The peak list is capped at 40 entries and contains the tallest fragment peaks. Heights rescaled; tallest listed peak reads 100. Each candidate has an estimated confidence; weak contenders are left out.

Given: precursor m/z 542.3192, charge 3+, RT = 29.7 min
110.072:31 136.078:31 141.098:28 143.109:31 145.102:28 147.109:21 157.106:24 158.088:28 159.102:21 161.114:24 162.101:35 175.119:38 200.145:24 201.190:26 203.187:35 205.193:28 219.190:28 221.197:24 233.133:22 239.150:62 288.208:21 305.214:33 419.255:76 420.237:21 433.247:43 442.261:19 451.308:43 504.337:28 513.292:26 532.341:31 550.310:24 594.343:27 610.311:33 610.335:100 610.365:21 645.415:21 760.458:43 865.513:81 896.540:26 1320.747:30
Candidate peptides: {"(+304.21)-NILDVRPPSGPR": "98%"}
Modifications: an iTRAQ 8-plex tag on the N-terminus; Calculated mass: 1623.9363 Da; Precursor error: -0.4 ppm; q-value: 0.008; Source protein: Coronin (CORO6, A0ABI8AB64); Location: 409-420; Species: Felis catus; Observed mass: 1623.936 Da; Stretches of unproven order: V5-R6, P7-P11
Peak identities: {"y1": 175.12, "intact tag": 305.21, "b1": 419.26, "y8^2": 433.25, "a2": 504.34, "b2": 532.34, "y6": 610.34, "b3": 645.42, "b4": 760.46, "y8": 865.51}

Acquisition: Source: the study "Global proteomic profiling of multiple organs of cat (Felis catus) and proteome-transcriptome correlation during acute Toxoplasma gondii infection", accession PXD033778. Derived from Felis catus. Tissue lysed in urea/thiourea, trypsin digestion, 8-plex iTRAQ labelling, SCX into 20 fractions, nanoLC on C18, TripleTOF 5600 data-dependent acquisition. Sample conditions: time: 7 days post-infection. The protein sample was treated with trypsin for digestion. Spectrometer: TripleTOF 5600.